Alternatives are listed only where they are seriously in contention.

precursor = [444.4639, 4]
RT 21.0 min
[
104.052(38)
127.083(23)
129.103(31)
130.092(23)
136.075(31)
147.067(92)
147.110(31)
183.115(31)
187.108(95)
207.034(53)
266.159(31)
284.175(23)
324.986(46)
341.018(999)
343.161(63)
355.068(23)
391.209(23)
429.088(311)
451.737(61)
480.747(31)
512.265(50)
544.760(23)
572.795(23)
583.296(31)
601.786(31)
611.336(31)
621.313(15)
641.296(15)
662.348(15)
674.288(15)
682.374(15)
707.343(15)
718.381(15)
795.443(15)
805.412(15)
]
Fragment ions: y2+ at 284.18; y4+ at 512.27; y5+ at 611.34; y7+ at 805.41; y8++ at 451.74; y10++ at 544.76; y11++ at 601.79; b3+ at 343.16; y1-H2O+ at 129.10; y2-H2O+ at 266.16; a2+ at 187.11; imm(M) at 104.05
Possible identities: {"DVQVMNEGPGHVPMHK": "confident, 99%"}
Monoisotopic mass: 1773.8291 Da
Cleavages seen: 8 of 15
Taxon: Cicer arietinum

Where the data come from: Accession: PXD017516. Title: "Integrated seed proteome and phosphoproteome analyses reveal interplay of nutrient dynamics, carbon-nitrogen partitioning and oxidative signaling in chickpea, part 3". Sample origin: Cicer arietinum. Phosphoproteome study of chickpea seeds across three sequential developmental phases (nutrient synthesis, accumulation and utilization), spanning the photoheterotrophic developing seed to mature and germinating seeds. TiO2-enriched phosphopeptides from each phase were analysed in triplicate. Proteolysis was carried out with trypsin. Spectra from TripleTOF 6600.